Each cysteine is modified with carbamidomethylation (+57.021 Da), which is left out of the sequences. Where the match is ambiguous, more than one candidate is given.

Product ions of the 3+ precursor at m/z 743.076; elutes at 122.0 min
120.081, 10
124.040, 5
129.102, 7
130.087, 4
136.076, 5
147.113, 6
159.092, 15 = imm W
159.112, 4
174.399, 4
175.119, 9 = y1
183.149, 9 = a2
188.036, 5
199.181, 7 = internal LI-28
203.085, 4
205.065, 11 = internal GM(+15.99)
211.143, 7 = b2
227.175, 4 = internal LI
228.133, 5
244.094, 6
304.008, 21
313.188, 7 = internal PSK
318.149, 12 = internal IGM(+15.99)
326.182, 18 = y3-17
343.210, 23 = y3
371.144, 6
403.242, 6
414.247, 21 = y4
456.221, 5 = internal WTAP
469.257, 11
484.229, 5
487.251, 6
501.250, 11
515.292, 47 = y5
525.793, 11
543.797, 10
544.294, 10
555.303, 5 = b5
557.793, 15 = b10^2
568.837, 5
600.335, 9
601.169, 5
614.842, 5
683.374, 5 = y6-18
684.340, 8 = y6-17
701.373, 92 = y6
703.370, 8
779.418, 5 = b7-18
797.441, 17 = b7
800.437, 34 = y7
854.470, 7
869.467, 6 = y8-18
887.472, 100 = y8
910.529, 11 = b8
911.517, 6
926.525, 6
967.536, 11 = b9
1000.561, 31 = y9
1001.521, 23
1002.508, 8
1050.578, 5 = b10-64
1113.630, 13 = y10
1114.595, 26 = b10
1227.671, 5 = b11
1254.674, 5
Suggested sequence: LPSKEELIGM(+15.99)LLSVWTAPAR (0.99)
PTMs: oxidation on M10; Calculated mass: 2226.2082 Da; Cleavages seen: 14 of 19; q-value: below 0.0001; From protein: Large ribosomal subunit protein uL10 (rplJ, A0AAI8MNP3); Position in protein: 125-144; Observed mass: 2226.206 Da; Residues the ladder does not order: L1-P2, S3-E5, E6-L7, P18-A19

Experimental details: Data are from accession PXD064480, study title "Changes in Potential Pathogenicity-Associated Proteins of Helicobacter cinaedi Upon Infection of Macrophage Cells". Taxonomy: Helicobacter cinaedi CCUG 18818 = ATCC BAA-847. Sample conditions: strain: ATCC BAA-847. The digestion used trypsin. Mass spectrometer: Q Exactive HF.